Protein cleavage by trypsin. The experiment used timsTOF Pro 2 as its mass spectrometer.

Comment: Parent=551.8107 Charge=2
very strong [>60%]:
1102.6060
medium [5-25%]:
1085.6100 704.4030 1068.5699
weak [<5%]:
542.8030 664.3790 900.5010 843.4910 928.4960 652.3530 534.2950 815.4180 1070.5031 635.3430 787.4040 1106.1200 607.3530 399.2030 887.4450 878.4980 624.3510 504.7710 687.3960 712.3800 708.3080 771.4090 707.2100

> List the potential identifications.
QNRPGVYIR
Match probability: 0.99
Also possible: none

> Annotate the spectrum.
607.3530: y5, 704.4030: y6, 399.2030: b3, 652.3530: b6, 815.4180: b7, 928.4960: b8, 687.3960: y6-NH3, 843.4910: y7-NH3, 624.3510: a6, 900.5010: a8, 542.8030: p-H2O++, 1102.6060: p

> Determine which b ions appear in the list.
b3, b6, b7 and b8.